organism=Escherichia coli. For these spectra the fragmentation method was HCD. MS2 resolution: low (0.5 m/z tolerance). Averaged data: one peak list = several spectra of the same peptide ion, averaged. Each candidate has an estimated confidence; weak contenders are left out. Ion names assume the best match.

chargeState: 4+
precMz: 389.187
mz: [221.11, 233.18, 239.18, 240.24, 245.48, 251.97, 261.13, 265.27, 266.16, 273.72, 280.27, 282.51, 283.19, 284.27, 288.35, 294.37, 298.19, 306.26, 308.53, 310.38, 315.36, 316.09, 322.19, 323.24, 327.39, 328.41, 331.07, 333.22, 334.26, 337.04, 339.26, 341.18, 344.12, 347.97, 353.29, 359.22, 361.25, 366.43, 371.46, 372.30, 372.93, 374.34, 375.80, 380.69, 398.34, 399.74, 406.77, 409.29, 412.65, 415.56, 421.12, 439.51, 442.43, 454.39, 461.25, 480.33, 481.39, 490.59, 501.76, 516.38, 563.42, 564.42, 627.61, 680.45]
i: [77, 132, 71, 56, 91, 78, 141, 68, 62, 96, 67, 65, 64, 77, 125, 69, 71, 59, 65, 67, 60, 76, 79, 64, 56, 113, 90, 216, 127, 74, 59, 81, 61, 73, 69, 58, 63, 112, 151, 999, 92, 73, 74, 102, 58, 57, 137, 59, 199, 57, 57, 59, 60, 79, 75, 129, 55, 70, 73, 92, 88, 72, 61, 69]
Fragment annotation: y2+ 333.22, b4-NH3+ or y5++ 341.18, y9+++ 380.69, y3+ 480.33, y5+ 680.45
Best candidate: NN[Deamidated]AGGHANHSLFWK - low / N[Deamidated]NAGGHANHSLFWK - very low / NNAGGHAN[Deamidated]HSLFWK - very low
Positional isomers that this scan does not fully resolve.
From protein: Superoxide dismutase [Mn] (sodA, P00448); Location: 74-87